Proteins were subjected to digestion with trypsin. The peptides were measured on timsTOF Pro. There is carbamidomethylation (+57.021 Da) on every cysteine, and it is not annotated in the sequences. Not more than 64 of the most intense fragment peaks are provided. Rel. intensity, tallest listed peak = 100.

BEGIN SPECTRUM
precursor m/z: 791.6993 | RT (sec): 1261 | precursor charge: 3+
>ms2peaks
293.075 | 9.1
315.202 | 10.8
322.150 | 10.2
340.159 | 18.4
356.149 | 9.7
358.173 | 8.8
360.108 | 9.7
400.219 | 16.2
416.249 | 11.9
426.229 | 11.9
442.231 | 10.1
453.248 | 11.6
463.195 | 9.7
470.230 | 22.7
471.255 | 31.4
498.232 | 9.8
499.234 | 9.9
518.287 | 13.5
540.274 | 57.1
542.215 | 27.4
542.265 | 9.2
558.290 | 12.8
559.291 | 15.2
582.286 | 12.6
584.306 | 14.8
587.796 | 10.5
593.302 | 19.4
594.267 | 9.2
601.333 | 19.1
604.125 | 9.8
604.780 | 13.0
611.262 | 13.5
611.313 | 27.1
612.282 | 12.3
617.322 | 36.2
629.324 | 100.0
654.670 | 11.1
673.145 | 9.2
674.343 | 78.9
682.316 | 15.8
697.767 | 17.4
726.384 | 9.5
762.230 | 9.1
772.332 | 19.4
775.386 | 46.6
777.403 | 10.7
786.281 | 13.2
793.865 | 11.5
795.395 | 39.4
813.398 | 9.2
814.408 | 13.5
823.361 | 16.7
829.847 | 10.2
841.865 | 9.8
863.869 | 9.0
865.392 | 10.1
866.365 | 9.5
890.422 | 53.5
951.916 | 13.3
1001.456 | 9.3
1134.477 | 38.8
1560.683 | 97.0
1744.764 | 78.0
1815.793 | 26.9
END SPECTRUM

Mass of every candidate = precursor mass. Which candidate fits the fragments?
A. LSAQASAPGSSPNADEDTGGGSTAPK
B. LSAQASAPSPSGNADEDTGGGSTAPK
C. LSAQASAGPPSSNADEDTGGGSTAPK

LSAQASAPSPSGNADEDTGGGSTAPK (B).

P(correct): 99%
Marked peaks:
315.202  y3
358.173  internal SAQA
400.219  b4
416.249  y4
453.248  b5-H2O
471.255  b5
540.274  b6-H2O
558.290  b6
594.267  y13-H2O^2
601.333  a7
611.313  b7-H2O
617.322  y7
629.324  b7
674.343  y8
726.384  b8
772.332  y17-NH3^2
775.386  y9
795.395  b9-H2O
813.398  b9
863.869  y19-H2O^2
890.422  y10
951.916  y21^2
1001.456  y11-H2O
1134.477  y12
1560.683  y17
1744.764  y19
1815.793  y20